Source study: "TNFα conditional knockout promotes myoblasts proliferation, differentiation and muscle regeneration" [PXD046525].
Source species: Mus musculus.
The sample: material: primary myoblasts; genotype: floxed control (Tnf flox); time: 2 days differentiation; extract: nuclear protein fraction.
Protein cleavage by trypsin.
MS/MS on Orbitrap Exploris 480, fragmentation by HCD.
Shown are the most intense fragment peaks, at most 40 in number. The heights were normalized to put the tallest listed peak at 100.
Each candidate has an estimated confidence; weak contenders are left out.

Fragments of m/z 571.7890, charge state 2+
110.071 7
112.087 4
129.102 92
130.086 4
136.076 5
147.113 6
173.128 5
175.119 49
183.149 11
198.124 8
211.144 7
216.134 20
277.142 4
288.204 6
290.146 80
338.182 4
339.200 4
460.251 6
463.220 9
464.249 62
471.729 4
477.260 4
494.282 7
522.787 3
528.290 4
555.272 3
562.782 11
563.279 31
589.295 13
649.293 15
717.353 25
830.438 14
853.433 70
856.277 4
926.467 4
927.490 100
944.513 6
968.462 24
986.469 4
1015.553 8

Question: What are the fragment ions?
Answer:
* 290.146 = y2
* 853.433 = b7
* 175.119 = y1
* 563.279 = p-NH3^2+
* 968.462 = b8
* 649.293 = y5
* 562.782 = p-H2O^2+
* 463.220 = y7-NH3^2+
* 110.071 = imm(H)
* 494.282 = b4
* 173.128 = a2
* 338.182 = b3
* 471.729 = y7^2+
* 477.260 = b4-NH3
* 112.087 = imm(R-NH3)

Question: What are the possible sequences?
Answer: SLHRPFDDR 98%

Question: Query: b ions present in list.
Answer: b3, b4, b7 and b8.

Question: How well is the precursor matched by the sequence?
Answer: Calc. m/z 571.7887, error +0.5 ppm.

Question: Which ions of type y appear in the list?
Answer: y1, y2, y5 and y7.

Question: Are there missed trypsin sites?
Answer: No, none.